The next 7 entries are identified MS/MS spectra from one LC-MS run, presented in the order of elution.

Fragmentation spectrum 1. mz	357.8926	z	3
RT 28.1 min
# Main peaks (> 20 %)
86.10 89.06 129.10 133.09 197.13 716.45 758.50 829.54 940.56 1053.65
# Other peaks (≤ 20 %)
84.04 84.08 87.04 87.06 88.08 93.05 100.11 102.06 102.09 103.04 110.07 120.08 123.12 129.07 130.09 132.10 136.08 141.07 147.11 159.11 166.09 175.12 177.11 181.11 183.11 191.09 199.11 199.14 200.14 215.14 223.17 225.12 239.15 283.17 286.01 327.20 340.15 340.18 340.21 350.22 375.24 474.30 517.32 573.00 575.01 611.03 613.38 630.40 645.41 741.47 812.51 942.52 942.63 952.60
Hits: {"ELAKRVSRL": 0.99}
Mods: none | Calculated mass: 1070.6560 Da | Error: -0.1 ppm | Backbone bonds with an ion: 7 of 8
Marked peaks:
* 132.10 = y1
* 375.24 = y3
* 474.30 = y4
* 630.40 = y5
* 758.50 = y6
* 829.54 = y7
* 942.63 = y8
* 940.56 = b8
* 613.38 = y5-NH3
* 741.47 = y6-NH3
* 812.51 = y7-NH3
* 225.12 = b2-H2O
* 340.21 = b6-H2O^2
* 102.06 = a1
* 215.14 = a2
* 84.04 = Imm-E-H2O
* 84.08 = Imm-K-NH3
* 86.10 = Imm-L/I

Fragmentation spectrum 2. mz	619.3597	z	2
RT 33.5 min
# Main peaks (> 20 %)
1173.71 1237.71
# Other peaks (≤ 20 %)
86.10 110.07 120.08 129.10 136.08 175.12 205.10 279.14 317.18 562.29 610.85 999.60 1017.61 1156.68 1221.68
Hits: {"RLYEM(ox)ILKR": 0.90}
Mods: oxidation on M5 | Calculated mass: 1236.7013 Da | Error: +2.9 ppm | Backbone bonds with an ion: 2 of 8
Marked peaks:
* 175.12 = y1
* 562.29 = b4
* 1017.61 = y8-CH4SO
* 999.60 = b8-CH4SO
* 610.85 = prec-NH3^2
* 1237.71 = prec
* 86.10 = Imm-L/I
* 136.08 = Imm-Y

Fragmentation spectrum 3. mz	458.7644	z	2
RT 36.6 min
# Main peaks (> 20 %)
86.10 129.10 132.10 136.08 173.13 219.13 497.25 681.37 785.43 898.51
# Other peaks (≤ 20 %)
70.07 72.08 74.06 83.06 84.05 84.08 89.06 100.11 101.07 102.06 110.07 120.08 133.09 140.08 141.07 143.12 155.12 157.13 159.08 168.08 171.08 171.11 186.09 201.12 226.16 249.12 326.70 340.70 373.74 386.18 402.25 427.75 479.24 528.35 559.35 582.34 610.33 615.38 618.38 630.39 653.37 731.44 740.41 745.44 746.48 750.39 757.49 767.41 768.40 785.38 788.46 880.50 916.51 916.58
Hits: {"QGTARLASL": 0.99}
Mods: none | Calculated mass: 915.5138 Da | Error: +0.5 ppm | Backbone bonds with an ion: 6 of 8
Marked peaks:
* 132.10 = y1
* 219.13 = y2
* 559.35 = y5
* 630.39 = y6
* 731.44 = y7
* 788.46 = y8
* 186.09 = b2
* 785.43 = b8
* 201.12 = y2-H2O
* 168.08 = b2-H2O
* 497.25 = b5-NH3
* 249.12 = b5-NH3^2
* 610.33 = b6-NH3
* 681.37 = b7-NH3
* 340.70 = b7-H2O^2
* 767.41 = b8-H2O
* 768.40 = b8-NH3
* 101.07 = a1
* 141.07 = internal-GT-H2O
* 159.08 = internal-GT
* 74.06 = Imm-T
* 84.05 = Imm-Q-NH3
* 86.10 = Imm-L/I

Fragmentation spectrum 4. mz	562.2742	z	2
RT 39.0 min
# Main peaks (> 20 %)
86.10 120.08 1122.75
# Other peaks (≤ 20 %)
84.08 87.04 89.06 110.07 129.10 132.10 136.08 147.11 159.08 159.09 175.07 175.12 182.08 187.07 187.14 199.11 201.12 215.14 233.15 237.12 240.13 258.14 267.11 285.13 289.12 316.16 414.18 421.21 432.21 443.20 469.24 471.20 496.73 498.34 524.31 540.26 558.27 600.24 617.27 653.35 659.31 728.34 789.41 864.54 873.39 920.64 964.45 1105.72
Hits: {"DAFHEKYTI": 0.99}
Mods: none | Calculated mass: 1122.5346 Da | Error: -0.6 ppm | Backbone bonds with an ion: 6 of 8
Marked peaks:
* 132.10 = y1
* 233.15 = y2
* 524.31 = y4
* 653.35 = y5
* 469.24 = y7^2
* 187.07 = b2
* 471.20 = b4
* 600.24 = b5
* 728.34 = b6
* 496.73 = b8^2
* 215.14 = y2-H2O
* 873.39 = b7-H2O
* 159.08 = a2
* 443.20 = a4
* 240.13 = internal-EK-H2O
* 258.14 = internal-EK
* 267.11 = internal-HE
* 285.13 = internal-FH
* 414.18 = internal-FHE
* 421.21 = internal-EKY
* 558.27 = internal-HEKY
* 84.08 = Imm-K-NH3
* 86.10 = Imm-L/I
* 110.07 = Imm-H
* 120.08 = Imm-F
* 136.08 = Imm-Y

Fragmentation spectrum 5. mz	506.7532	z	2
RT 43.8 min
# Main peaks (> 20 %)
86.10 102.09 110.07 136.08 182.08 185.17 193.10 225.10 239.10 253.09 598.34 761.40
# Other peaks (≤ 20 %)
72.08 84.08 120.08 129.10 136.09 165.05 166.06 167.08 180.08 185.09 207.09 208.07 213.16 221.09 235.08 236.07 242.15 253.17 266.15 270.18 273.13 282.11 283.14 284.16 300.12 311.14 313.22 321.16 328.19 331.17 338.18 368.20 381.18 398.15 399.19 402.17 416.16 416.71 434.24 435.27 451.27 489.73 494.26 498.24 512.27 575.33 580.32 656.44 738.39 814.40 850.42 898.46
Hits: {"LVDPSVYGY": 0.99}
Mods: none | Calculated mass: 1011.4913 Da | Error: +0.5 ppm | Backbone bonds with an ion: 6 of 8
Marked peaks:
* 182.08 = y1
* 239.10 = y2
* 402.17 = y3
* 213.16 = b2
* 328.19 = b3
* 512.27 = b5
* 221.09 = y2-H2O
* 494.26 = b5-H2O
* 185.17 = a2
* 498.24 = prec-NH3^2
* 266.15 = internal-PSV-H2O
* 282.11 = internal-DPS-H2O
* 284.16 = internal-PSV
* 300.12 = internal-DPS
* 399.19 = internal-VDPS
* 72.08 = Imm-V
* 86.10 = Imm-L/I
* 136.08 = Imm-Y

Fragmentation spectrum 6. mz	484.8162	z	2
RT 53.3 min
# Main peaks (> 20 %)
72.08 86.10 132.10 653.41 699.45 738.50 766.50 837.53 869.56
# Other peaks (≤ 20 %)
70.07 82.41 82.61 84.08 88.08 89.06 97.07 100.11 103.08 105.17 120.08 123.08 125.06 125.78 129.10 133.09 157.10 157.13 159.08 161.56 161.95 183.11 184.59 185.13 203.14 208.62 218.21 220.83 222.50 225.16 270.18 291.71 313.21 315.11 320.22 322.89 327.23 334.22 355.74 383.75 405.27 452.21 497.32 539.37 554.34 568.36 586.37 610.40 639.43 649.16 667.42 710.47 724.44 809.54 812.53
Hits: {"VGLIRNLAL": 0.99}
Mods: none | Calculated mass: 967.6179 Da | Error: -0.0 ppm | Backbone bonds with an ion: 8 of 8
Marked peaks:
* 132.10 = y1
* 203.14 = y2
* 586.37 = y5
* 699.45 = y6
* 812.53 = y7
* 869.56 = y8
* 157.10 = b2
* 270.18 = b3
* 539.37 = b5
* 653.41 = b6
* 766.50 = b7
* 383.75 = b7^2
* 837.53 = b8
* 185.13 = y2-H2O
* 129.10 = a2
* 738.50 = a7
* 809.54 = a8
* 497.32 = internal-LIRN
* 72.08 = Imm-V
* 86.10 = Imm-L/I

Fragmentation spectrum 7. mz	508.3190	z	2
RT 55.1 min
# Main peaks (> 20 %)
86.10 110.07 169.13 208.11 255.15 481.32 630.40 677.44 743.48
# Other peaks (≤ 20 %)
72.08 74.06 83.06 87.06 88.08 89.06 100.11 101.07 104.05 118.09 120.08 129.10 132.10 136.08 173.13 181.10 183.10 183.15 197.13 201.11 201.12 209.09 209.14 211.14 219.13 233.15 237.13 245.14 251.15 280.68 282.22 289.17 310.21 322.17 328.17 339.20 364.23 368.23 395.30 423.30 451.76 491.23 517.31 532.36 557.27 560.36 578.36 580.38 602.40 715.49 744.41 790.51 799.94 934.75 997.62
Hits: {"QPLPVILHV": 0.99}
Mods: none | Calculated mass: 1014.6226 Da | Error: +0.8 ppm | Backbone bonds with an ion: 7 of 8
Marked peaks:
* 118.09 = y1
* 255.15 = y2
* 368.23 = y3
* 481.32 = y4
* 580.38 = y5
* 677.44 = y6
* 790.51 = y7
* 339.20 = b3
* 237.13 = y2-H2O
* 208.11 = b2-H2O
* 209.09 = b2-NH3
* 322.17 = b3-NH3
* 517.31 = b5-H2O
* 630.40 = b6-H2O
* 743.48 = b7-H2O
* 101.07 = a1
* 169.13 = internal-PV-CO
* 183.15 = internal-PL-CO
* 197.13 = internal-PV
* 211.14 = internal-PL
* 251.15 = internal-LH
* 310.21 = internal-LPV
* 364.23 = internal-ILH
* 423.30 = internal-LPVI
* 560.36 = internal-PVILH
* 72.08 = Imm-V
* 86.10 = Imm-L/I
* 110.07 = Imm-H

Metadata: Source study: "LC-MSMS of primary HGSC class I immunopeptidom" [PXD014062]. Biological source: Homo sapiens. Recorded for this sample: material: ovarian tumor tissue; clinical group: high-grade serous ovarian carcinoma; extract: MHC class I immunoprecipitated peptides (W6/32). Was there a digestion step? No, the peptides were measured without protease treatment. The peptides were measured on Q Exactive HF.